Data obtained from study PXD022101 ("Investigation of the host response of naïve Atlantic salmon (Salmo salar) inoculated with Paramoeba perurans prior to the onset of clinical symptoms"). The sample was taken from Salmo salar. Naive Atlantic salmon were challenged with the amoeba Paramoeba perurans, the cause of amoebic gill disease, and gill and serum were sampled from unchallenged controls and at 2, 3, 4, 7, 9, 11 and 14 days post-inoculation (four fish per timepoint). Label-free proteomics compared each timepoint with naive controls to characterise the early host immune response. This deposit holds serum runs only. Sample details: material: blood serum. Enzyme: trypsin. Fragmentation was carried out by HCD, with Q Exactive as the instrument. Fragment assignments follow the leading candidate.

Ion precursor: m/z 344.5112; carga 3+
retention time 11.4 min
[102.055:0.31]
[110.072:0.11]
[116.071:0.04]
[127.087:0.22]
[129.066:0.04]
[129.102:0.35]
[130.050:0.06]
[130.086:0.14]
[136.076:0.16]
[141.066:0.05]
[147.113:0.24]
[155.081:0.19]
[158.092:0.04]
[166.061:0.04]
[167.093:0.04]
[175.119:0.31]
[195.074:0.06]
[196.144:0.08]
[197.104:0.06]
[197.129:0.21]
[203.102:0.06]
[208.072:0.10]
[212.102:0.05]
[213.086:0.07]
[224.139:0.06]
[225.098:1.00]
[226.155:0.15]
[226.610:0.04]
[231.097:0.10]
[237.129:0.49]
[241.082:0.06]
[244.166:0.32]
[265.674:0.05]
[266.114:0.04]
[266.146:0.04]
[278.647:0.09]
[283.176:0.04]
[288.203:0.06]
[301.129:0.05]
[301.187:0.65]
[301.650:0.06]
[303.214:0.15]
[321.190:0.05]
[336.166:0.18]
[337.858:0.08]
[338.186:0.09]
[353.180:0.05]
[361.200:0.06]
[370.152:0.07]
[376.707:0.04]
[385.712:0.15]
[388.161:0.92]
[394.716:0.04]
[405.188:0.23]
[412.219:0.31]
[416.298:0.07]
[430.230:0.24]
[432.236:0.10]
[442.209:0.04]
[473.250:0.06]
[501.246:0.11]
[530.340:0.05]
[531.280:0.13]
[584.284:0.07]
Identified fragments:
  102.055 E immonium
  110.072 H immonium
  127.087 internal-GP-CO
  129.102 y1-H2O
  130.086 y1-NH3
  136.076 Y immonium
  147.113 y1
  155.081 internal-GP
  197.104 a2
  203.102 internal-TE-CO
  213.086 internal-TE-H2O
  225.098 b2
  226.155 y2-H2O
  231.097 internal-TE
  244.166 y2
  283.176 y3-H2O
  301.129 internal-HY
  301.187 y3
  301.650 b5++
  370.152 b3-H2O
  388.161 b3
  412.219 y4-H2O
  430.230 y4
  473.250 a4
  501.246 b4
  531.280 y5
  584.284 b5-H2O
Proposed peptide: SHYITEGPK
Confidence: 99%
Close rivals: none found
Modified residues: none; Elemental formula: C46H70N12O15; Theoretical neutral mass: 1030.5084 Da; Mass error: +3.3 ppm; Explained intensity: 64%; Bonds covered: 7 of 8; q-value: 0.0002; Taxon: Salmo salar; Measured neutral mass: 1030.512 Da